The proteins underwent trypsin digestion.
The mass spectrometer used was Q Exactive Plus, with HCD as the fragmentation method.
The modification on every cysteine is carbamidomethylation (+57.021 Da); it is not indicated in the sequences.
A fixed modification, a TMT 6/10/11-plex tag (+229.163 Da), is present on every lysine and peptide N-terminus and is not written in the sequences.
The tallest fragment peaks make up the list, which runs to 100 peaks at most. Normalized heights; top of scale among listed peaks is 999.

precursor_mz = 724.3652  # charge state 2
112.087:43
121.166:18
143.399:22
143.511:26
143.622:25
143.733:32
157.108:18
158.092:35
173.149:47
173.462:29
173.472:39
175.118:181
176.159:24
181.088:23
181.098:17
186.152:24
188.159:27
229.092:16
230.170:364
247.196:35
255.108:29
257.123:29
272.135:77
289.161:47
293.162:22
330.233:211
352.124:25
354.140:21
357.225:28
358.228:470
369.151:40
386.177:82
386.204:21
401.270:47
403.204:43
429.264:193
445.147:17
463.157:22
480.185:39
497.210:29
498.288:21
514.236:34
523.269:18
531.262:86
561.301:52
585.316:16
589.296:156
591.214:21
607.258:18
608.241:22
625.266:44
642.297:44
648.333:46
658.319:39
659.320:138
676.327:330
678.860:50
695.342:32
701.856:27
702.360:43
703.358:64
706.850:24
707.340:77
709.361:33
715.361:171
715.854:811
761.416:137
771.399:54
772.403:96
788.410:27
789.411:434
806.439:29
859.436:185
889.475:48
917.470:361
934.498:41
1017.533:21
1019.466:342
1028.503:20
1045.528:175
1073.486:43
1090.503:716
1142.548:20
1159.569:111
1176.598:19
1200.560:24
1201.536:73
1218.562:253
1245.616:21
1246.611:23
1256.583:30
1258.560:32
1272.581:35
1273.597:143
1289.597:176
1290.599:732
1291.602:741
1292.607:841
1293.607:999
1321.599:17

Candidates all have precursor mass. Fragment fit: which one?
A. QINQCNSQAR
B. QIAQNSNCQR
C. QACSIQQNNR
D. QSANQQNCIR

(C)
Matches among the b and y ions: 4 for A, 4 for B, 17 for C and 4 for D.

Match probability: 99%
Assigned peaks:
175.118: y1
289.161: y2
403.204: y3
531.262: y4
659.320: y5
772.403: y6
859.436: y7
1019.466: y8
1090.503: y9
358.228: b1
429.264: b2
589.296: b3
676.327: b4
789.411: b5
917.470: b6
1045.528: b7
1159.569: b8
157.108: y1-H2O
158.092: y1-NH3
272.135: y2-NH3
386.177: y3-NH3
514.236: y4-NH3
642.297: y5-NH3
1073.486: y9-NH3
658.319: b4-H2O
771.399: b5-H2O
1028.503: b7-NH3
1142.548: b8-NH3
1256.583: b9-NH3
330.233: a1
401.270: a2
561.301: a3
648.333: a4
761.416: a5
889.475: a6
1017.533: a7
715.361: precursor-H2O++
715.854: precursor-NH3++
229.092: int NN
257.123: int QQ
112.087: immonium R-NH3
230.170: intact tag